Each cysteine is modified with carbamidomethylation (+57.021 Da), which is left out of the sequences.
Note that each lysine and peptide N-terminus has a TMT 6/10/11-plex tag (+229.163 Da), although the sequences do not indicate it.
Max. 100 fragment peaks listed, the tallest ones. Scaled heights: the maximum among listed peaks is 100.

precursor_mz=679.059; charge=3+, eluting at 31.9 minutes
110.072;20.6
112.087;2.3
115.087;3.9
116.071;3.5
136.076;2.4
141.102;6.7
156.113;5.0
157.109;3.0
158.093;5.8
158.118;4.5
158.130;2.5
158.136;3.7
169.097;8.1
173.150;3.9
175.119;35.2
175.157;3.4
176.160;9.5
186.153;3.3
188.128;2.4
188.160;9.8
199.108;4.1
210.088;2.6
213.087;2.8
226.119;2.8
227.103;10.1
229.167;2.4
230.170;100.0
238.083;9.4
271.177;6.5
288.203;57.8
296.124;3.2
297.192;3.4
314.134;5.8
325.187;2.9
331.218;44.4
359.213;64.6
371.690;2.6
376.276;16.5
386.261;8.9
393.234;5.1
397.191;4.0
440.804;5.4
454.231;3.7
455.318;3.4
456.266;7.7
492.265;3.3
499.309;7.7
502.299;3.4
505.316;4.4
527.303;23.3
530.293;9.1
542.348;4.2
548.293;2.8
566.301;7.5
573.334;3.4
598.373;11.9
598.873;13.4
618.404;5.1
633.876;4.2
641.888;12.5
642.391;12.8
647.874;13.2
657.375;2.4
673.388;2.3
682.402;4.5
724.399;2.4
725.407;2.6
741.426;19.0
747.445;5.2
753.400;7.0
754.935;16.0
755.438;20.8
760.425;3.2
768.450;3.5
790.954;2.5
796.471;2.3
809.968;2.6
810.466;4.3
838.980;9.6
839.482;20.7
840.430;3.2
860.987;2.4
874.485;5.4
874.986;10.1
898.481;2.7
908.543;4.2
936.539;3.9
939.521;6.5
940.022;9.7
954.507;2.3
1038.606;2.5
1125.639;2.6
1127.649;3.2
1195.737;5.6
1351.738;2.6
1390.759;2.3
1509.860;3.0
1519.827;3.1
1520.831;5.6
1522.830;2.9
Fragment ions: 175.119 y1 +R, 288.203 y2 +I, 573.334 y5 +GVE, 741.426 y7 +PA, 1195.737 y9 +PK, 598.373 y9++, 641.888 y10++ +S, 754.935 y12++ +PE, 838.980 y14++ +PA, 359.213 b1 +E, 456.266 b2 +P, 527.303 b3 +A, 753.400 b5 +PE, 840.430 b6 +S, 647.874 b8++ +PK, 760.425 b11++ +PAG, 809.968 b12++ +V, 874.485 b13++ +E, 157.109 y1-H2O, 158.093 y1-NH3, 271.177 y2-NH3, 724.399 y7-NH3, 331.218 a1, 499.309 a3, 725.407 a5, 673.388 precursor-NH3+++, 141.102 PA-CO internal, 169.097 PA internal, 199.108 PE-CO internal, 226.119 PAG internal, 227.103 PE internal, 296.124 PES-H2O internal, 314.134 PES internal, 325.187 PAGV internal, 454.231 PAGVE internal, 455.318 PK internal, 542.348 SPK internal, 768.450 PESPK internal, 112.087 R-NH3 immonium, 230.170 intact tag, 598.873 y9++ M+1, 642.391 y10++ M+1, 755.438 y12++ M+1, 810.466 b12++ M+1, 874.986 b13++ M+1
Possible peptides:
#1 EPAPESPKPAGVEIR | 0.99
Cleavages seen: 11 of 14
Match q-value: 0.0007
From protein: Dihydropyrimidinase-like 3 (Dpysl3, E9PWE8)
Measured neutral mass: 2034.155 Da

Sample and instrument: Species: Mus musculus. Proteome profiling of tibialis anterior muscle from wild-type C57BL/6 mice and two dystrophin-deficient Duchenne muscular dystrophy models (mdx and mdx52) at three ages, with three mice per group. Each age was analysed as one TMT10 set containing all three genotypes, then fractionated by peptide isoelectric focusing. Recorded for this sample: strain: C57BL/6 background; material: tibialis anterior muscle; health: mixed: healthy and Duchenne muscular dystrophy models; time: 16 weeks of age; multiplexed genotypes: wild type, mdx, mdx52 (3 mice each); fraction: IEF fraction 62. Digested with trypsin. The spectra come from Q Exactive, and fragmentation was by HCD.